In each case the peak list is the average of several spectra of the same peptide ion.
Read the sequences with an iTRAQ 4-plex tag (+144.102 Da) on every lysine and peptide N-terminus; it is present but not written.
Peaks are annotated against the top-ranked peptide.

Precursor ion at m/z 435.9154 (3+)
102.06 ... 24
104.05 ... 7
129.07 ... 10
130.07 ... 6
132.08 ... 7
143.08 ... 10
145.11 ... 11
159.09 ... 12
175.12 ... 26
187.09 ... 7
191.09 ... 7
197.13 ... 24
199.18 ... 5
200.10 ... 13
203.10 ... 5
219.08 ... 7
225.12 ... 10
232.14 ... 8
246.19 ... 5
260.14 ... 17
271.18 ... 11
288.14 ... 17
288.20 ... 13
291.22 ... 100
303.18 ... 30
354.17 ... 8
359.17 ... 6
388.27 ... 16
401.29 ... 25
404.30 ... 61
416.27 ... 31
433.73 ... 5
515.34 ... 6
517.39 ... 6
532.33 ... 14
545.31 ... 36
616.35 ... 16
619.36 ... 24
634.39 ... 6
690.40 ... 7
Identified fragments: immonium E = 102.06, immonium M = 104.05, cleaved tag = 145.11, y(1) = 175.12, b(1) = 232.14, y(2)-NH3 = 271.18, y(2) = 288.20, b(2) = 303.18, a(3) = 388.27, y(3) = 401.29, b(3) = 416.27, y(4) = 532.33, b(4) = 545.31, b(5) = 616.35, y(5) = 619.36, y(6) = 690.40
Proposed sequence: SAIEAASMILR, near certain, 99%
Mods: only the fixed ones | Matched intensity: 45% | Residues whose order the peaks leave open: none

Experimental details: Sample source (organism): Plasmodium falciparum. Peptides were fragmented with HCD.